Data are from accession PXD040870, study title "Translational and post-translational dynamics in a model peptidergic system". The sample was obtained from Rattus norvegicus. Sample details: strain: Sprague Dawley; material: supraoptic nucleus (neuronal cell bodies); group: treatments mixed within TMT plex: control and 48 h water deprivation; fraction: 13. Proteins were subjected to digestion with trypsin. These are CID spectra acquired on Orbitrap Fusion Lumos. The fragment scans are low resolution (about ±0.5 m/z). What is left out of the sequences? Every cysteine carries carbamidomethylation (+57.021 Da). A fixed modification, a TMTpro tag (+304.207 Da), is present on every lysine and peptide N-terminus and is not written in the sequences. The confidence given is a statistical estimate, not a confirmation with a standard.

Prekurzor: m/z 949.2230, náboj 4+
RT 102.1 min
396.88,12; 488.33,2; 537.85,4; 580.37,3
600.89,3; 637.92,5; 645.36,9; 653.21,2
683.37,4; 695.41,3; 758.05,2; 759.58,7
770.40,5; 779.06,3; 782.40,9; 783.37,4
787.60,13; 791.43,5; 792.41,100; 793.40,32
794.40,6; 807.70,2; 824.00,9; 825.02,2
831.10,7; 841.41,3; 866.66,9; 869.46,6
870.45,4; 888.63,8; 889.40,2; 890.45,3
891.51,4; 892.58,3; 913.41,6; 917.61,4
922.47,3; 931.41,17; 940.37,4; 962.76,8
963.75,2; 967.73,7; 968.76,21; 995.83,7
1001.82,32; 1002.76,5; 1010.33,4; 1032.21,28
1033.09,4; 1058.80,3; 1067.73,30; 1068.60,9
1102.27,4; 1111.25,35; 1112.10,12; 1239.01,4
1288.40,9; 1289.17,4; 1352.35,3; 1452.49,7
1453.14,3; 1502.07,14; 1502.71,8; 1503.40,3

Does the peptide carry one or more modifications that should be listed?
Nope.

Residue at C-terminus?
That is glutamate (E).

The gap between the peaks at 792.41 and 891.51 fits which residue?
Difference 99.10, in line with valine (V) (residue mass 99.07).

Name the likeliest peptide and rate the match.
HYELAGVAEGWEEGTEASPSAVQEAVPDKE [almost certain, 99%]

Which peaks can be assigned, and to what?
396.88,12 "y4 2+"; 488.33,2 "b6 2+"; 537.85,4 "unknown"; 580.37,3 "y2"
600.89,3 "unknown"; 637.92,5 "b9 2+"; 645.36,9 "unknown"; 653.21,2 "unknown"
683.37,4 "unknown"; 695.41,3 "unknown"; 758.05,2 "unknown"; 759.58,7 "b11 2+"
770.40,5 "unknown"; 779.06,3 "unknown"; 782.40,9 "unknown"; 783.37,4 "unknown"
787.60,13 "y12 2+"; 791.43,5 "unknown"; 792.41,100 "y4"; 793.40,32 "y4 M+1"
794.40,6 "unknown"; 807.70,2 "unknown"; 824.00,9 "b12 2+"; 825.02,2 "unknown"
831.10,7 "y13 2+"; 841.41,3 "unknown"; 866.66,9 "y14 2+"; 869.46,6 "unknown"
870.45,4 "unknown"; 888.63,8 "b13 2+"; 889.40,2 "unknown"; 890.45,3 "unknown"
891.51,4 "y5"; 892.58,3 "unknown"; 913.41,6 "unknown"; 917.61,4 "unknown"
922.47,3 "unknown"; 931.41,17 "y15 2+"; 940.37,4 "unknown"; 962.76,8 "unknown"
963.75,2 "unknown"; 967.73,7 "b15 2+"; 968.76,21 "unknown"; 995.83,7 "unknown"
1001.82,32 "unknown"; 1002.76,5 "unknown"; 1010.33,4 "unknown"; 1032.21,28 "b16 2+"
1033.09,4 "unknown"; 1058.80,3 "unknown"; 1067.73,30 "b17 2+"; 1068.60,9 "unknown"
1102.27,4 "unknown"; 1111.25,35 "b18 2+"; 1112.10,12 "unknown"; 1239.01,4 "unknown"
1288.40,9 "b22 2+"; 1289.17,4 "unknown"; 1352.35,3 "unknown"; 1452.49,7 "unknown"
1453.14,3 "unknown"; 1502.07,14 "b26 2+"; 1502.71,8 "unknown"; 1503.40,3 "unknown"

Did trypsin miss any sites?
Missed sites: 1, after K29.

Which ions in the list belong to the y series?
y2, y4, y5, y12, y13, y14 and y15.

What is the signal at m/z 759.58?
The signal at m/z 759.58 corresponds to b11 2+, namely the first 11 residues (HYELAGVAEGW), charge 2+.

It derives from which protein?
Huntingtin interacting protein 1 (Hip1, A0ABK0LGQ7), residues 1020 to 1049; number of other genes with the same peptide: 1.